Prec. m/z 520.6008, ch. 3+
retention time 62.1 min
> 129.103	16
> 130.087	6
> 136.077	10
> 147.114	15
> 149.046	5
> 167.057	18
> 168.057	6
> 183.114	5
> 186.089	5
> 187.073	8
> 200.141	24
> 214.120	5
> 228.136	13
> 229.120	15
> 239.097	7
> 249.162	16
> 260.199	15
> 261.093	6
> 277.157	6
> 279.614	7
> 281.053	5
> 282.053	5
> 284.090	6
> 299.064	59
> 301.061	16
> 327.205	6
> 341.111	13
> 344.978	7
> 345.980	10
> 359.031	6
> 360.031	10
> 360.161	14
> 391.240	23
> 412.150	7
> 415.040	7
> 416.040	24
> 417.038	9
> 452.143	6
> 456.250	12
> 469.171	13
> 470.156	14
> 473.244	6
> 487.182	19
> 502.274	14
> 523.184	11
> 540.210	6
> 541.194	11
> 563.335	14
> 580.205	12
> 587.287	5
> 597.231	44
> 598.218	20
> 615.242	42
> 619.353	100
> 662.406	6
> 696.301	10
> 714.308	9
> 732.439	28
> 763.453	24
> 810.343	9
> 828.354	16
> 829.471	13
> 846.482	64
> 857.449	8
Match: QGDGEAGVNIVEMLK [99%]
Mods: none | Molecular formula: C65H110N18O24S | Monoisotopic mass: 1558.7661 Da | Error: +9.3 ppm | Explained intensity: 65% | Protein: Protein AF-17 (MLLT6, P55198) | Position in protein: 710-724 | Protein's organism: Homo sapiens | Neutral mass: 1558.781 Da | Order not shown by the fragments: Q1-G2, D3-E5, A6-G7, V11-E12
Peak annotations: y1 +K 147.114, y2 +L 260.199, y3 +M 391.240, y5 +VE 619.353, y6 +I 732.439, y7 +N 846.482, b2 +QG 186.089, b5 +DGE 487.182, b7 +AG 615.242, b8 +V 714.308, b9 +N 828.354, y1-H2O 129.103, y1-NH3 130.087, y4-H2O 502.274, b3-NH3 284.090, b4-NH3 341.111, b5-H2O 469.171, b5-NH3 470.156, b6-H2O 540.210, b6-NH3 541.194, b7-H2O 597.231, b7-NH3 598.218, b8-H2O 696.301, b9-H2O 810.343, internal-GE 187.073, internal-NI-CO 200.141, internal-VN 214.120, internal-NI 228.136, internal-VE 229.120, internal-EM 261.093, internal-VNI 327.205, internal-VEM 360.161, internal-NIVE 456.250, internal-IVEM 473.244

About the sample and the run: This sample is of Homo sapiens origin. Proteolysis: trypsin. Fragmentation was carried out by HCD.